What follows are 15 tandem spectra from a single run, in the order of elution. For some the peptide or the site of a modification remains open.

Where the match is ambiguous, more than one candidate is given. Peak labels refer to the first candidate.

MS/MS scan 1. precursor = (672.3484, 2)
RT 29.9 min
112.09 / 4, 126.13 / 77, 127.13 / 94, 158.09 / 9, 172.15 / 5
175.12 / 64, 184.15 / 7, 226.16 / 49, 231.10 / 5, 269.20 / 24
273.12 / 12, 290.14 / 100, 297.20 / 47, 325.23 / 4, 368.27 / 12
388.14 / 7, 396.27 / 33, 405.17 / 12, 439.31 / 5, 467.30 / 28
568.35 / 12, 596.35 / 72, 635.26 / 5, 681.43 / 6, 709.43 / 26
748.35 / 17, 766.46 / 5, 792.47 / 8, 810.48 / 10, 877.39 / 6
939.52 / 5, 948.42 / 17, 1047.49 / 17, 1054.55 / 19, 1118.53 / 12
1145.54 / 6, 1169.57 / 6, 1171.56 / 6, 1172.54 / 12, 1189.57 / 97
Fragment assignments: y(2) at 290.14, b(6) at 596.35, y(1) at 175.12, b(5) at 467.30, b(7) at 709.43, b(10) at 1054.55, y(9) at 1047.49, y(8) at 948.42, y(6) at 748.35, y(2)-NH3 at 273.12, y(3) at 405.17, y(10) at 1118.53, b(8) at 810.48, y(1)-NH3 at 158.09, b(8)-H2O at 792.47, y(3)-NH3 at 388.14, y(7) at 877.39, b(11) at 1169.57, y(5) at 635.26, internal TE at 231.10, b(9) at 939.52, imm(R-NH3) at 112.09
Sequence: PKAVAELTEDDR
Est. probability: 0.90
Not ruled out: none
Modifications: none; Monoisotopic mass: 1342.6729 Da; Intensity explained: 48%; Organism: Actinosynnema pretiosum; Termini: one end was not made by the enzyme

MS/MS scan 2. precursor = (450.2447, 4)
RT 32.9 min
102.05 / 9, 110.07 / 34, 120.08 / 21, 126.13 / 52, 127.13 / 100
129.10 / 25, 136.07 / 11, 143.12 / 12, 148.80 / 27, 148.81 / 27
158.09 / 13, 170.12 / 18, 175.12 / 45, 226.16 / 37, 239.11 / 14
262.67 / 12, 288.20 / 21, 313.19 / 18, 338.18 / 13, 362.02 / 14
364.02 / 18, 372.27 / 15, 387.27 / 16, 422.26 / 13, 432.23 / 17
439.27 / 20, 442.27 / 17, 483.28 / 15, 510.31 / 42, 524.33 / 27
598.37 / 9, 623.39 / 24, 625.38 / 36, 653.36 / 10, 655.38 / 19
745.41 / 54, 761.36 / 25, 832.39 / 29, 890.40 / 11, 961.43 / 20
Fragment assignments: b(7) at 745.41, y(1) at 175.12, y(5) at 625.38, imm(H) at 110.07, y(4) at 524.33, y(2) at 288.20, y(5)(2+) at 313.19, y(3) at 387.27, internal THV at 338.18, y(1)-NH3 at 158.09, y(4)(2+) at 262.67, a(2) at 143.12, imm(Y) at 136.07, imm(E) at 102.05
Sequence: VAASRPYADEITHVLR
Est. probability: 0.90
Not ruled out: none
Modifications: none; Monoisotopic mass: 1796.9533 Da; Intensity explained: 33%; Organism: Actinosynnema pretiosum

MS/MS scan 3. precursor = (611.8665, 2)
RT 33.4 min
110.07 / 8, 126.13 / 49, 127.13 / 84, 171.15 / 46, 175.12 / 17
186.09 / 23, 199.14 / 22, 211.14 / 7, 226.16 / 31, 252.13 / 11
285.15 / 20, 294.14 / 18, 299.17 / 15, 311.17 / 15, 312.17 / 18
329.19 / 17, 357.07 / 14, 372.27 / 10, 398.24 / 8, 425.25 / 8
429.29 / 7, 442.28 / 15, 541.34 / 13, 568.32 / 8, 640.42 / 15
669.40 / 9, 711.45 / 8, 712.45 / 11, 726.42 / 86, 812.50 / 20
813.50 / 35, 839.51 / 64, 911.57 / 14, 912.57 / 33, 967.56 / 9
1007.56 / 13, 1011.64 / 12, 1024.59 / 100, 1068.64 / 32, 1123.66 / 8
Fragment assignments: y(8)+i at 813.50, y(9)+i at 912.57, y(8) at 812.50, b(3)-NH3 at 294.14, y(1) at 175.12, b(3) at 311.17, y(6) at 640.42, y(9) at 911.57, y(7)+i at 712.45, y(8)-NH3(2+) at 398.24, y(7) at 711.45
Sequence: NPVVTAPIVGVR as its M+1 isotope
Est. probability: 0.75
Not ruled out: another sequence or form 0.25

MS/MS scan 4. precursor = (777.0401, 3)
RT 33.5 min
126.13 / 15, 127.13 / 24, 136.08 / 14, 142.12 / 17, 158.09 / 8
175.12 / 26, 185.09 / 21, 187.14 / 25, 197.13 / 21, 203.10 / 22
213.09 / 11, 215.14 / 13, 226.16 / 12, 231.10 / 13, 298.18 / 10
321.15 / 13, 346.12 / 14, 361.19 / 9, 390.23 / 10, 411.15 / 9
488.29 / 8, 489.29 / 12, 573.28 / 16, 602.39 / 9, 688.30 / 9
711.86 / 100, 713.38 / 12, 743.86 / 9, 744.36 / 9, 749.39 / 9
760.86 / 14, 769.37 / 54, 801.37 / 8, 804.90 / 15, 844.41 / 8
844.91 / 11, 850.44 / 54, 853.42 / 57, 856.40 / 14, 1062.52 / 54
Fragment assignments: y(13)-CH4SO(2+) at 711.86, y(10)-CH4SO at 1062.52, y(8)-CH4SO at 850.44, y(1) at 175.12, a(2) at 187.14, b(2)-H2O at 197.13, imm(Y) at 136.08, y(2)-NH3 at 321.15, b(2) at 215.14, b(3)-H2O at 298.18, y(13)(2+) at 743.86, y(13)(2+)+i at 744.36, y(7)-CH4SO at 749.39, y(1)-NH3 at 158.09
Sequence: ITTEDPANGFRPDTGM[+15.9949]ISAYR as its M+1 isotope
Est. probability: 0.40
Not ruled out: ITTEDPAN[+0.9840]GFRPDTGM[+15.9949]ISAYR 0.15; another sequence or form 0.45
Either deamidation, or the instrument picked a heavier isotope.

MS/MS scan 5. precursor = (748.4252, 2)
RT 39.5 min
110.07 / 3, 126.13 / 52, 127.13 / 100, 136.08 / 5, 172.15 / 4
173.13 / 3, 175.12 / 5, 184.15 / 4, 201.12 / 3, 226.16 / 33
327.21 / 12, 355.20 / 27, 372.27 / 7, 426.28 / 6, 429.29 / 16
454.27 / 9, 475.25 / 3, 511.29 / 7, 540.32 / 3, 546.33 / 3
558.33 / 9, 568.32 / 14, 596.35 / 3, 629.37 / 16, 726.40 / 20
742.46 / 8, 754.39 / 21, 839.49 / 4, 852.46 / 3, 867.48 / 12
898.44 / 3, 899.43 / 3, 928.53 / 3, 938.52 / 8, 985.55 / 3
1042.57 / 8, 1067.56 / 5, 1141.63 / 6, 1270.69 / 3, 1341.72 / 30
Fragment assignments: y(1) at 175.12, imm(H) at 110.07
Sequence: VVMRILRHANMR
Est. probability: 0.30
Not ruled out: TVLAVIHAAESVER as its M+1 isotope 0.15; another sequence or form 0.55
The fragments do not clearly separate these candidates.

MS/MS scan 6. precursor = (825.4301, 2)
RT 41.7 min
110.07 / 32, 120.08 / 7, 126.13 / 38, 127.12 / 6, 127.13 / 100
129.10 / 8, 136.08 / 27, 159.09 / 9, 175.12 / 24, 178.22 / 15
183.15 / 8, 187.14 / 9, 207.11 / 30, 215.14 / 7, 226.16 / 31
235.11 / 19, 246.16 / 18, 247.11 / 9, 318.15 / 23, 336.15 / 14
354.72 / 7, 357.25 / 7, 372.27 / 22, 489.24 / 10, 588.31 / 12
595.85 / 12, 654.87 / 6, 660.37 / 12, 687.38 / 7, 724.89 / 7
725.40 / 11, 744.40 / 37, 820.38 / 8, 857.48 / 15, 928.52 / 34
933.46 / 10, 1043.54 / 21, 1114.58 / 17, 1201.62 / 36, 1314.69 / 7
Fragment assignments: y(8) at 744.40, y(13) at 1201.62, y(10) at 928.52, a(2) at 207.11, imm(Y) at 136.08, y(1) at 175.12, b(3)-H2O at 318.15, y(11) at 1043.54, b(2) at 235.11, y(2) at 246.16, y(12) at 1114.58, y(9) at 857.48, b(3) at 336.15, y(6) at 588.31, y(5) at 489.24, internal TL-CO at 187.14, y(7) at 687.38, y(14) at 1314.69, internal TL at 215.14
Sequence: AYTLSADALGVVGGEAR
Est. probability: 0.99
Not ruled out: none
Modifications: none; Monoisotopic mass: 1648.8420 Da; Intensity explained: 50%; Organism: Actinosynnema pretiosum; Termini: one end was not made by the enzyme

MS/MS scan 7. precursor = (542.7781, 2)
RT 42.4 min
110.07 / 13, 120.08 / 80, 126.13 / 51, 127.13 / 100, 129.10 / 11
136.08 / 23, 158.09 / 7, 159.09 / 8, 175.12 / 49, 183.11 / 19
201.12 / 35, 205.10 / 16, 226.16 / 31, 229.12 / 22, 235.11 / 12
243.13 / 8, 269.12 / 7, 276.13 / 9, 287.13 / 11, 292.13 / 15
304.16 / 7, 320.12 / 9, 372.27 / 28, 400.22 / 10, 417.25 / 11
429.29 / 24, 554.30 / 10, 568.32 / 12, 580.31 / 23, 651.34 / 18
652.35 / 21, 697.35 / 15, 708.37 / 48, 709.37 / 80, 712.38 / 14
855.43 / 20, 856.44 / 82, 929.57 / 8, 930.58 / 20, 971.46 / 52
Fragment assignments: y(7)+i at 856.44, imm(F) at 120.08, y(6)+i at 709.37, y(1) at 175.12, y(6) at 708.37, a(2) at 201.12, imm(Y) at 136.08, y(4) at 580.31, b(2) at 229.12, y(5)+i at 652.35, y(7) at 855.43, y(5) at 651.34, internal GAY at 292.13, y(3) at 417.25, y(2)-NH3 at 287.13, y(3)-NH3 at 400.22, internal DFG at 320.12, internal FGA at 276.13, y(1)-NH3 at 158.09, y(2) at 304.16
Sequence: LDFGAYLER as its M+1 isotope
Est. probability: 0.99
Not ruled out: none
Modifications: none; Monoisotopic mass: 1082.5397 Da; Intensity explained: 56%; Organism: Actinosynnema pretiosum

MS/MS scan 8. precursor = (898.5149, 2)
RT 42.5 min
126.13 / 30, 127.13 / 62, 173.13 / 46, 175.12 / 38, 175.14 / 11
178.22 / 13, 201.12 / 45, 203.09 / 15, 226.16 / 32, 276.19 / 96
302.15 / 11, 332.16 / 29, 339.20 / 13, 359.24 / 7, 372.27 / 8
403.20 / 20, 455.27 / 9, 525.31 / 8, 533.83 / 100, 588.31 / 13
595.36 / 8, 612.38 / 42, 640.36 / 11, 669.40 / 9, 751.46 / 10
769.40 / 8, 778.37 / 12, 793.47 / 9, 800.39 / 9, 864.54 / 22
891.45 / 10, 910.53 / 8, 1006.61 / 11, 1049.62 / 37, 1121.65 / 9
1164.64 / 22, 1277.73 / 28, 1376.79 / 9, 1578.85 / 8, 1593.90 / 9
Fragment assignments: y(9)(2+) at 533.83, a(2) at 173.13, b(2) at 201.12, y(5) at 612.38, y(1) at 175.12, y(9)-NH3 at 1049.62, b(3) at 332.16, y(11)-NH3 at 1277.73, y(10)-NH3 at 1164.64, y(7)-NH3 at 864.54, b(4) at 403.20, internal MA at 203.09, internal PIQ at 339.20, internal VMA at 302.15, y(6)-NH3 at 751.46, internal GQLR at 455.27, y(5)-NH3 at 595.36, y(9)-NH3(2+) at 525.31
Sequence: TVMAVLN[+0.9840]GQLRPIQVR
Est. probability: 0.80
Not ruled out: another sequence or form 0.20

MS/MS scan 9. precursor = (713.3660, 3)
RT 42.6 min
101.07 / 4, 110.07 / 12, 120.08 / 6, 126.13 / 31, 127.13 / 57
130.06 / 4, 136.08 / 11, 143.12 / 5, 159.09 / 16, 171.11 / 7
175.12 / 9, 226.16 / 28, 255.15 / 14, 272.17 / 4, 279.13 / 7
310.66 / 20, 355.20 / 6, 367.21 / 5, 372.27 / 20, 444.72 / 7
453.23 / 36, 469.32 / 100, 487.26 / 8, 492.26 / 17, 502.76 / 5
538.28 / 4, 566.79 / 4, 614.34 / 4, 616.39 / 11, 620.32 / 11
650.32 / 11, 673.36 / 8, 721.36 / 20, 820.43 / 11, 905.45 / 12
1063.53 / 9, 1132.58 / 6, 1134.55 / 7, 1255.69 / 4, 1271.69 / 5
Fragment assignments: b(8)(2+) at 453.23, y(7) at 721.36, b(5)(2+) at 310.66, b(4) at 492.26, imm(W) at 159.09, y(2)-NH3 at 255.15, b(8) at 905.45, imm(H) at 110.07, y(8) at 820.43, b(5) at 620.32, imm(Y) at 136.08, y(6) at 650.32, y(10) at 1063.53, y(1) at 175.12, y(5) at 487.26, b(8)-NH3(2+) at 444.72, internal LG at 171.11, y(11) at 1134.55, b(11) at 1132.58, b(3) at 355.20, internal LG-CO at 143.12, b(9)(2+) at 502.76, b(6)(2+) at 367.21, imm(Q) at 101.07, y(2) at 272.17, b(10)(2+) at 538.28, b(11)(2+) at 566.79
Sequence: PKEHQLGDVAGWVAYGASPR
Est. probability: 0.99
Not ruled out: none
Modifications: none; Monoisotopic mass: 2137.0705 Da; Intensity explained: 50%; Organism: Actinosynnema pretiosum; Termini: one end was not made by the enzyme

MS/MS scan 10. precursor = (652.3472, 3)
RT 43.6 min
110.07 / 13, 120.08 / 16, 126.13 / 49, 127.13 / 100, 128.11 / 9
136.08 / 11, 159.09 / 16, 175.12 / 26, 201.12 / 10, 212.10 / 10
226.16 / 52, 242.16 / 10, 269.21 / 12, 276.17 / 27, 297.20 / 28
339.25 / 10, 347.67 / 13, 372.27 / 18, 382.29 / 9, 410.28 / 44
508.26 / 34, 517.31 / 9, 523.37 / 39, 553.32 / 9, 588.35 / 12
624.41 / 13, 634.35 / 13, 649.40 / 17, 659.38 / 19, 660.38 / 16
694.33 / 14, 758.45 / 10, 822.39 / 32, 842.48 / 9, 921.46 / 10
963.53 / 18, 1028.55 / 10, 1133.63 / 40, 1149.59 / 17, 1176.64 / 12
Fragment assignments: y(1) at 175.12, y(7) at 659.38, y(6) at 588.35, b(2) at 212.10, y(8) at 758.45, y(5) at 517.31
Sequence: NPAIVTADADLDVAATGIAR as its M+1 isotope
Est. probability: 0.90
Not ruled out: none
Modifications: none; Monoisotopic mass: 1953.0167 Da; Intensity explained: 10%; Organism: Actinosynnema pretiosum

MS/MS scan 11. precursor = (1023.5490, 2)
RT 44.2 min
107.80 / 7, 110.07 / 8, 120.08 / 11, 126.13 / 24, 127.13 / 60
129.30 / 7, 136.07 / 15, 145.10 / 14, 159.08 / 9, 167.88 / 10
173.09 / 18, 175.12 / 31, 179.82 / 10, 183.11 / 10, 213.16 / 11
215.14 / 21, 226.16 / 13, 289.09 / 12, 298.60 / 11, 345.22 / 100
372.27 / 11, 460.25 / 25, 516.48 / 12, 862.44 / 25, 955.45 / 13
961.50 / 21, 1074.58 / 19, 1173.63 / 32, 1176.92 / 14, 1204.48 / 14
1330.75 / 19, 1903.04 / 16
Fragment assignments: y(3) at 345.22, y(11) at 1173.63, y(1) at 175.12, y(4) at 460.25, y(9) at 961.50, internal LT at 215.14, y(10) at 1074.58, b(2) at 173.09, a(2) at 145.10, internal VL at 213.16, internal TG at 159.08
Sequence: TALTGGQSGVVLVSTVDDGLR as its M+1 isotope
Est. probability: 0.90
Not ruled out: none
Modifications: none; Monoisotopic mass: 2044.0800 Da; Intensity explained: 48%; Organism: Actinosynnema pretiosum

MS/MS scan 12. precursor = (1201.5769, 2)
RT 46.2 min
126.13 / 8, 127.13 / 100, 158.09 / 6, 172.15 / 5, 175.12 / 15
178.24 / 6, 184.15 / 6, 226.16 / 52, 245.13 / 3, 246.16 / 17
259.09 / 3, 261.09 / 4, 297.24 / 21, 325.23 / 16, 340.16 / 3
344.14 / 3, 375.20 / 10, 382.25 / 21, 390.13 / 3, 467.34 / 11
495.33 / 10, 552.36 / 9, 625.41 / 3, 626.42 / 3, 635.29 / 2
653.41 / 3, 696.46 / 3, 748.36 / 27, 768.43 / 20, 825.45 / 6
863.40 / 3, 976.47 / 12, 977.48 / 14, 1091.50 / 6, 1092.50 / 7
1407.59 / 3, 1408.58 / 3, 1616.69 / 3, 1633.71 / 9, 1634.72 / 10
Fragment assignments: y(6) at 748.36, y(2) at 246.16, y(1) at 175.12, y(8)+i at 977.48, y(8) at 976.47, y(3) at 375.20, y(9)+i at 1092.50, y(9) at 1091.50, y(1)-NH3 at 158.09, y(7) at 863.40, internal MEE at 390.13, y(12) at 1407.59, internal DDL at 344.14, y(5) at 635.29
Sequence: VKVGLGTDGPASNDDLDLMEEAR
Est. probability: 0.90
Not ruled out: none
Modifications: none; Monoisotopic mass: 2401.1431 Da; Intensity explained: 27%; Organism: Actinosynnema pretiosum; Termini: one end was not made by the enzyme

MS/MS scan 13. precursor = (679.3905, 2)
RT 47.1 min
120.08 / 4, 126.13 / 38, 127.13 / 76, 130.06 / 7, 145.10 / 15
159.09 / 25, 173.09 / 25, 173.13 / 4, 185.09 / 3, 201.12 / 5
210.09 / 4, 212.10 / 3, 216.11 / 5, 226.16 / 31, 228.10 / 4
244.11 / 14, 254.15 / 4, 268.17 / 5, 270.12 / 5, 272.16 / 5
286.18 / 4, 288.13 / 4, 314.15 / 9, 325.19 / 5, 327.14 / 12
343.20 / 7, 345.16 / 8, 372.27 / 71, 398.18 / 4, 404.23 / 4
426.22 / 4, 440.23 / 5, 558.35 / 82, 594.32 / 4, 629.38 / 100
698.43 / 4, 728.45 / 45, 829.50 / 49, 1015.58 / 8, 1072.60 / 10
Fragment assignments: y(9) at 829.50, y(4)-NH3 at 343.20, y(2)-NH3 at 201.12, y(3)-NH3 at 272.16, y(8)-H2O at 698.43
Sequence: LGAN[+0.9840]ATLGVSLAAAK
Est. probability: 0.45
Not ruled out: another sequence or form 0.55

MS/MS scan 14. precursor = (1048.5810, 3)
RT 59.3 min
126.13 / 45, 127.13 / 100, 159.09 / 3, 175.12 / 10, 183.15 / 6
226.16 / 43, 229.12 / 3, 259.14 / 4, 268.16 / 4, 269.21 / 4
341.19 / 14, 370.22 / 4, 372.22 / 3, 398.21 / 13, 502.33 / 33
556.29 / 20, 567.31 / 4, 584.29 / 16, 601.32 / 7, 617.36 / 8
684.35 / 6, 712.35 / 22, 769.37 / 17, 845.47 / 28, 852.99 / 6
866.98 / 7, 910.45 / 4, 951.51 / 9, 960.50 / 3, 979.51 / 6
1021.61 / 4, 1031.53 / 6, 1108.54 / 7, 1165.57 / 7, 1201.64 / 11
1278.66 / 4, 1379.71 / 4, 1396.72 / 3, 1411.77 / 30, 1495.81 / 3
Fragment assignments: none
Sequence: none found

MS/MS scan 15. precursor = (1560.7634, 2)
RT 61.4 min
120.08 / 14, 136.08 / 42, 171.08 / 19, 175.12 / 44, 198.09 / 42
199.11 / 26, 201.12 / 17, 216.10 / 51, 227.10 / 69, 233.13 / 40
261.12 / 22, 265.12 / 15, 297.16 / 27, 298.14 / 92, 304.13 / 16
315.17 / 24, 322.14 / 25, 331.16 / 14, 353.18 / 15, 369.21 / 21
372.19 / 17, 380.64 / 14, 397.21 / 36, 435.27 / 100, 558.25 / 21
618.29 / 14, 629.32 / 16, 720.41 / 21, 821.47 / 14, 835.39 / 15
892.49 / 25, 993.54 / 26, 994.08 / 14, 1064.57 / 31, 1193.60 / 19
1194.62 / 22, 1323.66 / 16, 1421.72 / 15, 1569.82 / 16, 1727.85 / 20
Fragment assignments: y(3) at 435.27, b(3)-NH3 at 298.14, internal PE at 227.10, b(2) at 216.10, y(1) at 175.12, b(2)-H2O at 198.09, imm(Y) at 136.08, internal PY-CO at 233.13, internal PEAV at 397.21, y(10) at 1064.57, b(3)-H2O at 297.16, y(9) at 993.54, internal TP at 199.11, internal GYT at 322.14, y(8) at 892.49, b(3) at 315.17, internal PY at 261.12, y(11)+i at 1194.62, y(6) at 720.41, y(11) at 1193.60, b(4) at 372.19, internal TV at 201.12, internal GYT-H2O at 304.13, y(13) at 1421.72, internal YT at 265.12, b(6)-H2O at 618.29, imm(F) at 120.08
Sequence: NTVGYTPYPEAVTSAFVEEATATGIDIFR as its M+1 isotope
Est. probability: 0.90
Not ruled out: none
Modifications: none; Monoisotopic mass: 3118.5135 Da; Intensity explained: 80%; Organism: Actinosynnema pretiosum

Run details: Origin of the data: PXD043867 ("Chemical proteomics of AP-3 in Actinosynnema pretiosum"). The sample analysed here came from Actinosynnema pretiosum. The study asks which proteins of the ansamitocin P-3 (AP-3) producer Actinosynnema pretiosum bind its own product. Cell lysates were photo-crosslinked with an AP-3-derived diazirine-alkyne probe (QG-YNE) or a control probe lacking AP-3 (dead-YNE), enriched on streptavidin, and compared by TMT 2-plex in three assays with different UV exposure times. Sample details: strain: ATCC 31280; material: mycelium cell lysate; genotype: wild type; extract: photoaffinity probe pull-down, streptavidin enrichment; tmt mix: dead-YNE control probe (126) and QG-YNE AP-3 probe (127). The protease here was trypsin. MS instrument: Orbitrap Fusion Lumos | fragmentation: HCD.